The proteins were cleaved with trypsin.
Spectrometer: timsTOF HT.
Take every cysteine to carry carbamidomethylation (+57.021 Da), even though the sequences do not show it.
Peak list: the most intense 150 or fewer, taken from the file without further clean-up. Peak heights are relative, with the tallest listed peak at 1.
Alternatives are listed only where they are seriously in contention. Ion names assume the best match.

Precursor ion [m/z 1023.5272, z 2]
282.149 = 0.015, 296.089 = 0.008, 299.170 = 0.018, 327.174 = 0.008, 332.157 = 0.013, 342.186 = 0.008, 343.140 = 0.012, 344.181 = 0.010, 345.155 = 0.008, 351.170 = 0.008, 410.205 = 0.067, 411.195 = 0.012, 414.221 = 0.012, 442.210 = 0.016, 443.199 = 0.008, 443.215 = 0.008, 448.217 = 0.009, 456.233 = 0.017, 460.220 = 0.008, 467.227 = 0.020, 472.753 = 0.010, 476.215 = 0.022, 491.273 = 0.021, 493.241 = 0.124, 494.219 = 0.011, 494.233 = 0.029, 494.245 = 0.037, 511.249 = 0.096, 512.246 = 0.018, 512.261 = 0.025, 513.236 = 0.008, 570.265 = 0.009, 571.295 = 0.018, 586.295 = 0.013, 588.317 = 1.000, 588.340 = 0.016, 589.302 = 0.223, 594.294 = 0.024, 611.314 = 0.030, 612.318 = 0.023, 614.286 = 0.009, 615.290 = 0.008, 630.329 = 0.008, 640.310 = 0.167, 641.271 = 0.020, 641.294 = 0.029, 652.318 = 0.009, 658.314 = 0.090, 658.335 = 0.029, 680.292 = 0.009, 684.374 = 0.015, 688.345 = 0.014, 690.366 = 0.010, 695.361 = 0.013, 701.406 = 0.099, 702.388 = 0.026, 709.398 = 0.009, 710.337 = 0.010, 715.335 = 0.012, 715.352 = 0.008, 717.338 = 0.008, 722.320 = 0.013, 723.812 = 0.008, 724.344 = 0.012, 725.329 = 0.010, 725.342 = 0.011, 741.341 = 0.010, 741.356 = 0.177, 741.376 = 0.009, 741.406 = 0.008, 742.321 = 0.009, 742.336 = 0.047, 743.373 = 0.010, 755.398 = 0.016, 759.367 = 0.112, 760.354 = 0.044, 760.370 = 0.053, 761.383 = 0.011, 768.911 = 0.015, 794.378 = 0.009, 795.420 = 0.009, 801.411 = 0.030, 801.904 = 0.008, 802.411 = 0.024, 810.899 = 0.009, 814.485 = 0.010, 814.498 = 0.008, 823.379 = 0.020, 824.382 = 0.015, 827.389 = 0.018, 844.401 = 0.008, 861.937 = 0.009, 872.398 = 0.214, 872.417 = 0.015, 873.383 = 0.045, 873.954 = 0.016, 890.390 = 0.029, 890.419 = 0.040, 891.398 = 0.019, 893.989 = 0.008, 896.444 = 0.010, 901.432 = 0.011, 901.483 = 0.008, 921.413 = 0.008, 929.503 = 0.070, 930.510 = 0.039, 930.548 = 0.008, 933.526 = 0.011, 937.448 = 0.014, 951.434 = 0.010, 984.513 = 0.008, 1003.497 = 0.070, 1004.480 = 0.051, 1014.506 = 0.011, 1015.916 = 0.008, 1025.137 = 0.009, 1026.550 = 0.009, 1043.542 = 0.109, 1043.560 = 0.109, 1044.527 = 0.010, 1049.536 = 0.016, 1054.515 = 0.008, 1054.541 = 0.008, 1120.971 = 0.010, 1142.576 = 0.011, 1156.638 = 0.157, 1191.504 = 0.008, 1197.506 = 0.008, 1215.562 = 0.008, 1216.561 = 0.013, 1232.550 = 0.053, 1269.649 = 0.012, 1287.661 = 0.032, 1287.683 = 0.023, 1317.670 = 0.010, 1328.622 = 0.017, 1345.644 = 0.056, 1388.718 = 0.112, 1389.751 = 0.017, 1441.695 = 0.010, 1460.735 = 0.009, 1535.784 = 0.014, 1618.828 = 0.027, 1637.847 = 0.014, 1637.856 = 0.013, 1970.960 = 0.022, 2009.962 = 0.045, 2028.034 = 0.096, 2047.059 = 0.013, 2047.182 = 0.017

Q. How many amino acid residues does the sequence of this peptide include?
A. Number of residues: 18.

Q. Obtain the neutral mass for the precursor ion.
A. (m/z − 1.00728) × 2 = 2045.040 Da.

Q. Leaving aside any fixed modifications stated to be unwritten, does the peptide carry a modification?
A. Yes, it has cyclisation to pyroglutamate on the N-terminus.

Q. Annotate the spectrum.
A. y4 491.273, y5 588.317, y6 701.406, y7 814.485, y8 929.503, y9 1043.560, y10 1156.638, y11 1287.683, y12 1388.718, y13 1535.784, b3 282.149, b4 410.205, b5 511.249, b6 658.314, b7 759.367, b8 890.419, b9 1003.497, b11 1232.550, b12 1345.644, y5-NH3 571.295, y6-NH3 684.374, y11-H2O 1269.649, y14-H2O 1618.828, y15-H2O²⁺ 873.954, b5-H2O 493.241, b5-NH3 494.219, b6-H2O 640.310, b6-NH3 641.294, b7-H2O 741.356, b7-NH3 742.336, b8-H2O 872.398, b8-NH3 873.383, b12-NH3 1328.622, b13-NH3 1441.695, precursor-H2O²⁺ 1014.506, int. GLQ 299.170, int. PNMV 442.210, int. TMIN 460.220, int. PNMV M+1 443.215, b5-H2O M+1 494.245, b7 M+1 760.370, y8 M+1 930.510

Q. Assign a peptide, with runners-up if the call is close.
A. (-17.03)-QGLQTFTMINDLIPNMVK
Match probability: 0.99
Other possibilities: -

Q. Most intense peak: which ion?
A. The peak at m/z 588.317 comes from y5, that is, the last 5 residues (PNMVK), charge 1+.

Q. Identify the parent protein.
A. Peptidase S8 (D1632_14605, A0A3M7L7S0), residues 180 to 197; number of other genes with the same peptide: 1.

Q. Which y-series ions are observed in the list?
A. y4, y5, y6, y7, y8, y9, y10, y11, y12 and y13.

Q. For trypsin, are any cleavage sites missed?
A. No site was missed.